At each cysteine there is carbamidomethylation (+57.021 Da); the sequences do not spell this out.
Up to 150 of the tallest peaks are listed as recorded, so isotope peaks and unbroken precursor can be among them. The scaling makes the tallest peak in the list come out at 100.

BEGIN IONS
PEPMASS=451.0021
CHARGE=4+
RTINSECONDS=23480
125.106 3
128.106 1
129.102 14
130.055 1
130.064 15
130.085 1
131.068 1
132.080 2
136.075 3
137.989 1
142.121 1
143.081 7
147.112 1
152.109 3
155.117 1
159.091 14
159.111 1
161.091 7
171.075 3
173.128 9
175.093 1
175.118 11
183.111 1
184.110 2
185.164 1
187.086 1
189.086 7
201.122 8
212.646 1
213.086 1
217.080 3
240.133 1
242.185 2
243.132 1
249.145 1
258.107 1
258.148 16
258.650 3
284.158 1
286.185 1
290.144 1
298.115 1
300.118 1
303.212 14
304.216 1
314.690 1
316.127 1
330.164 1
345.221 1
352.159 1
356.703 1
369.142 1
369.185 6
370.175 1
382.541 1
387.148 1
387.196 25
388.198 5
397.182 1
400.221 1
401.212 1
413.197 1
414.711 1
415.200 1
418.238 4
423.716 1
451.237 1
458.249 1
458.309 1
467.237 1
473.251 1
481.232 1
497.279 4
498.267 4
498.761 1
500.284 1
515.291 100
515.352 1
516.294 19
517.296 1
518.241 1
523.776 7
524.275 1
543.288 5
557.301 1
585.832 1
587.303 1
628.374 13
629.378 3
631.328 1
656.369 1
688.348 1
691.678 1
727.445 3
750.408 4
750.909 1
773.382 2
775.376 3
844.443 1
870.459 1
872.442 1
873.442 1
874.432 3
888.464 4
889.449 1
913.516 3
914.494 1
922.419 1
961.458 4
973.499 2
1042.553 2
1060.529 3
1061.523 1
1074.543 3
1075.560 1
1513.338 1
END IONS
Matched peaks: 147.112 = y1 | 303.212 = y2 | 152.109 = y2++ | 418.238 = y3 | 515.291 = y4 | 258.148 = y4++ | 628.374 = y5 | 314.690 = y5++ | 727.445 = y6 | 913.516 = y7 | 1042.553 = y8 | 585.832 = y9++ | 750.408 = y12++ | 844.443 = y14++ | 201.122 = b2 | 518.241 = b5 | 631.328 = b6 | 888.464 = b8 | 1074.543 = b9 | 587.303 = b10++ | 129.102 = y1-H2O | 130.085 = y1-NH3 | 286.185 = y2-NH3 | 401.212 = y3-NH3 | 497.279 = y4-H2O | 498.267 = y4-NH3 | 249.145 = y4-H2O++ | 183.111 = b2-H2O | 284.158 = b3-H2O | 870.459 = b8-H2O | 173.128 = a2 | 161.091 = internal-ST-CO | 171.075 = internal-ST-H2O | 189.086 = internal-ST | 213.086 = internal-PD | 217.080 = internal-SE | 242.185 = internal-LK | 243.132 = internal-EL | 298.115 = internal-EW-H2O | 316.127 = internal-EW | 330.164 = internal-SEL | 369.185 = internal-PDR | 543.288 = internal-KEWV | 557.301 = internal-LKEW | 159.091 = immonium W | 258.650 = y4++ iso1 | 304.216 = y2 iso1 | 516.294 = y4 iso1 | 517.296 = y4 iso2 | 629.378 = y5 iso1 | 750.909 = y12++ iso1
Assignment: LSTSELKEWVIPDRK, 99%
PTMs: none
Calculated mass: 1799.9781 Da
Precursor error: +0.6 ppm
Cleavages seen: 13 of 14
Protein match: Reticulocalbin-3 (TRIADDRAFT_37183, B3RNM3)
Location: 254-268
Neutral mass: 1799.979 Da

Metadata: Sample: Trichoplax sp. H2. Sample conditions: material: whole animals. The sample was digested using trypsin. Acquisition details: instrument Q Exactive, fragmentation HCD.